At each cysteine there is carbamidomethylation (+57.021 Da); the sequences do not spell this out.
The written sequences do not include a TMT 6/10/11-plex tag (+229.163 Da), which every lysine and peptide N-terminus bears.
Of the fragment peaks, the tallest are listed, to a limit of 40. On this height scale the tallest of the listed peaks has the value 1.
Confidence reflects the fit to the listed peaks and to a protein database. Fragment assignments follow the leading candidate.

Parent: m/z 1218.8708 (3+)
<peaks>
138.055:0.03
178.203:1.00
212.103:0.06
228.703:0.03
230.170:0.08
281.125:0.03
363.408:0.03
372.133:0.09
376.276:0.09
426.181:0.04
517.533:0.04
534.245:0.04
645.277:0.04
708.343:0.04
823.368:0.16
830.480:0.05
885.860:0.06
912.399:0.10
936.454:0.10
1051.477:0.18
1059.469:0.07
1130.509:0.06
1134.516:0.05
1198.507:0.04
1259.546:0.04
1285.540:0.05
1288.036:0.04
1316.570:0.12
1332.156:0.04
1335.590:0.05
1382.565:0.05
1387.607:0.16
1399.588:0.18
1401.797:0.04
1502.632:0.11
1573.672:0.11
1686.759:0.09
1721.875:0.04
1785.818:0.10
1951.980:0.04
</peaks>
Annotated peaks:
ion	m/z
y4	534.245
y7	912.399
y8	1059.469
y9	1130.509
y10	1259.546
y11	1316.570
y12	1387.607
y13	1502.632
y14	1573.672
y15	1686.759
y16	1785.818
b4	708.343
b5	823.368
b6	936.454
b7	1051.477
b8	1198.507
b9	1285.540
b10	1399.588
y5-NH3	645.277
b8-CH4SO	1134.516
b10-CH4SO	1335.590
b10-NH3	1382.565
NP internal	212.103
PNC internal	372.133
cleaved tag	230.170
Putative peptide: SEFDDIDM(ox)SNPNCVVIADAGEAFSYQNMNR
Certainty: 99%
Theoretical neutral mass: 3653.5912 Da; Error: -0.2 ppm; Explained intensity: 58%; Source protein: Phospholysine phosphohistidine inorganic pyrophosphate phosphatase (Lhpp, Q9D7I5); Position in protein: 108-137; Organism: Mus musculus; Order taken from the database: S1-D4, P11-V14, S24-Q26, N27-R30

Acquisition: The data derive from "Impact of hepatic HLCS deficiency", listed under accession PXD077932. Organism of origin: Mus musculus. Proteins were subjected to digestion with trypsin. For these measurements the instrument was Orbitrap Fusion Lumos and fragmentation was done by HCD.